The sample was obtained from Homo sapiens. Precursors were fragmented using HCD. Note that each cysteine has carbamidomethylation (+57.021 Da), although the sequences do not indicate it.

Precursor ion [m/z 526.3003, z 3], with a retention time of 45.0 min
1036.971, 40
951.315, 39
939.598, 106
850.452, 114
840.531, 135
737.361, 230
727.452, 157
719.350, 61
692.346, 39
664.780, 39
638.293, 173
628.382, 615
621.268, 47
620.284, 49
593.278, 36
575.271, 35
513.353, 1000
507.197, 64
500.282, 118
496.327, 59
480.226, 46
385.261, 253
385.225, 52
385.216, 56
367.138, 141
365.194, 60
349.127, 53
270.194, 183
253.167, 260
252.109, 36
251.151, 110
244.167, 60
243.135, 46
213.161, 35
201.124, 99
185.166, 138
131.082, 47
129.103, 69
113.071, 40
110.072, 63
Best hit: GTDNHLVLVDLRPK - probable
Mods: none
Mass error: +3.7 ppm
Peak annotations: 110.072: imm. H, 129.103: y1-H2O+, 131.082: a2+, 185.166: LV-CO internal, 213.161: LV internal, 244.167: y2+, 251.151: HL internal, 252.109: NH internal, 270.194: LR internal, 365.194: NHL internal, 367.138: DNH internal, 480.226: DNHL internal, 496.327: y4-NH3+, 507.197: b5-H2O+, 513.353: y4+, 620.284: b6-H2O+, 621.268: b6-NH3+, 628.382: y5+, 638.293: b6+, 719.350: b7-H2O+, 727.452: y6+, 737.361: b7+, 840.531: y7+, 850.452: b8+, 939.598: y8+